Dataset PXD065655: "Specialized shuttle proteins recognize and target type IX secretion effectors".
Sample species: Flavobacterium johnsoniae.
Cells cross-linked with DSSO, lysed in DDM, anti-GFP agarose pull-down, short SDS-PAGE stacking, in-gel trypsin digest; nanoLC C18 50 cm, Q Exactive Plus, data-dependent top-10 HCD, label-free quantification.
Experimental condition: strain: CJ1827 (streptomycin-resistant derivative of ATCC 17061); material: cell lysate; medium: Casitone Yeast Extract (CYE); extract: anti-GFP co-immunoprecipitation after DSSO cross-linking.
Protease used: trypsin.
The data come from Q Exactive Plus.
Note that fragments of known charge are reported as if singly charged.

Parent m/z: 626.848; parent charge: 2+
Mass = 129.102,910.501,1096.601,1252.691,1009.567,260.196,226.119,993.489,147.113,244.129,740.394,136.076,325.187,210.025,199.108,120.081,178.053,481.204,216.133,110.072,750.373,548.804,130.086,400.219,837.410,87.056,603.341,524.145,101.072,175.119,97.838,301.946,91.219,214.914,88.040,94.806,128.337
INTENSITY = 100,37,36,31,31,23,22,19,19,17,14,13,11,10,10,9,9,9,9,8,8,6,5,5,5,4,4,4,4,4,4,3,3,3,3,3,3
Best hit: [+57.0215]-VSVGIHLDDLK
Reliability: 0.85
Alternative assignments: none of these [0.15]
Modifications: carbamidomethylation on the N-terminus
Elemental formula: C55H93N15O18
Share of listed intensity explained: 77%
Bonds covered: 8 of 10
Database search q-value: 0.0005
Residues the ladder does not order: L7-D9
Identified fragments: 88.040 (immonium D), 110.072 (immonium H), 129.102 (a(1)), 130.086 (y(1)-NH3), 147.113 (y(1)), 216.133 (a(2)), 226.119 (b(2)-H2O), 244.129 (b(2)), 260.196 (y(2)), 325.187 (b(3)-H2O), 400.219 (b(4)), 481.204 (int HLDD), 548.804 (y(10)²⁺), 603.341 (y(5)), 740.394 (y(6)), 910.501 (y(8)), 1009.567 (y(9)), 1096.601 (y(10)), 1252.691 (prec)